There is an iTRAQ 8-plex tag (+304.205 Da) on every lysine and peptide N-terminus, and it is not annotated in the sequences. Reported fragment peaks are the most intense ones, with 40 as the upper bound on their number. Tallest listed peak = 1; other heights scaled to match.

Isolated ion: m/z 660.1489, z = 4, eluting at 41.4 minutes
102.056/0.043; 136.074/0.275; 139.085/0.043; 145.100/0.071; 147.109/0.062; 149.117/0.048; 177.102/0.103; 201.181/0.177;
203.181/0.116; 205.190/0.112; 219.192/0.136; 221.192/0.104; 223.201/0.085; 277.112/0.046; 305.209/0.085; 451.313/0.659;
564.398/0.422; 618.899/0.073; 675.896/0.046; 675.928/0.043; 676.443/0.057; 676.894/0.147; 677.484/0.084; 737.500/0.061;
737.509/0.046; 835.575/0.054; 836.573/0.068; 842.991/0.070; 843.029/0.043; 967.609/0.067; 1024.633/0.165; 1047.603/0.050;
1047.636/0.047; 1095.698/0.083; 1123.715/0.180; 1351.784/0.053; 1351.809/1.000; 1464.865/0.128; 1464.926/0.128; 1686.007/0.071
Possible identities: {"KVMGVLDIYGFEILK": "99%"}
Modifications: only the fixed ones
Formula: C103[13C]21H205N26[15N]3O30S
Share of listed intensity explained: 60%
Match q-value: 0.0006
Protein: Unconventional myosin-Ia (MYO1A, A0ABI7Y613)
Protein positions: 481-495
Measured neutral mass: 2636.566 Da
Fragment matches:
b_7	1351.809
y_1	451.313
y_2	564.398
immonium Y	136.074
b_5	1123.715
b_4	1024.633
tag ion	305.209
y_3	677.484
b_6^2+	618.899
b_10^2+	842.991
b_2	836.573
b_3	967.609
b_1	737.509

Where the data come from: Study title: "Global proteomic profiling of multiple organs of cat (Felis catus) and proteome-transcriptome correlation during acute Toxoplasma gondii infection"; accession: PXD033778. The biological source of the sample is Felis catus. Sample conditions: time: 7 days post-infection. Proteolysis was carried out with trypsin. Spectra from TripleTOF 5600.